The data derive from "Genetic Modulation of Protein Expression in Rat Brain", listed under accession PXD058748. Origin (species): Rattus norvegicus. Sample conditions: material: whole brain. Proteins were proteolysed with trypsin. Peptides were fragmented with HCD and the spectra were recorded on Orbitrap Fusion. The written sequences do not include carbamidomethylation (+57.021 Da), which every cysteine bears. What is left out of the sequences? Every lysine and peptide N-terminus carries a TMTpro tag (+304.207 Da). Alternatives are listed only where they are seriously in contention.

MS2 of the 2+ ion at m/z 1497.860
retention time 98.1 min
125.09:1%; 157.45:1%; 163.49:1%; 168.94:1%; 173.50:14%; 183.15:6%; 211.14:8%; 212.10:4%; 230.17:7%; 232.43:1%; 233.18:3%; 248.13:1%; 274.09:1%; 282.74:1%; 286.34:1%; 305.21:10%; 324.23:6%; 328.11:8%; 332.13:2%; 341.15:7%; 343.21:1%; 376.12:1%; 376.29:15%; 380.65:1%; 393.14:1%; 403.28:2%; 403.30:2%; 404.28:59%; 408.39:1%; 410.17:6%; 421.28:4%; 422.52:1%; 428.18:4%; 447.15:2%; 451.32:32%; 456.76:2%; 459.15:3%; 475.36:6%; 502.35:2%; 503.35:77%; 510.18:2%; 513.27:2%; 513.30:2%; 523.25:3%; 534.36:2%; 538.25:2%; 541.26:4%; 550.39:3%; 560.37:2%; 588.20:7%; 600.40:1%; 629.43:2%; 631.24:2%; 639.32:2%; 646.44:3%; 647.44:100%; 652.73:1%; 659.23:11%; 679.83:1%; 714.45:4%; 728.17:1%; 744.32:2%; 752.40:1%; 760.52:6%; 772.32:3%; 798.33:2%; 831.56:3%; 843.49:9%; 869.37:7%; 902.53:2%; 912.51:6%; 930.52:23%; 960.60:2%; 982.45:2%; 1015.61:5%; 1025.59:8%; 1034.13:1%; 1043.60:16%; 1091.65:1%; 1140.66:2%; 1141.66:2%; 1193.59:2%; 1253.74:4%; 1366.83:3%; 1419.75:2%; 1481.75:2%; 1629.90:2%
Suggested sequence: VVPNESIPIIPIPDDMEAIPVK
P(correct): 0.99
Also possible: n/a
Mods: only the fixed ones
Formula: C125[13C]14H230N26[15N]4O39S
Calculated mass: 2993.7008 Da
Backbone bonds with an ion: 17 of 21
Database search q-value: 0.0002
Observed mass: 2993.705 Da
Interpreted peaks:
451.32: y1
550.39: y2
647.44: y3
760.52: y4
831.56: y5
960.60: y6
1091.65: y7
404.28: b1
503.35: b2
600.40: b3
714.45: b4
843.49: b5
930.52: b6
1043.60: b7
1140.66: b8
1253.74: b9
1366.83: b10
629.43: y3-H2O
912.51: b6-H2O
1025.59: b7-H2O
376.29: a1
475.36: a2
902.53: a6
1015.61: a7
183.15: internal IP-CO
211.14: internal IP
212.10: internal PN
324.23: internal IPI
328.11: internal PDD
332.13: internal MEA
341.15: internal PNE
376.12: internal DME
421.28: internal PIIP
428.18: internal PNES
447.15: internal DMEA
459.15: internal PDDM
534.36: internal PIIPI
538.25: internal PIPDD
541.26: internal PNESI
588.20: internal PDDME
659.23: internal PDDMEA
305.21: whole tag
1141.66: b8 isotope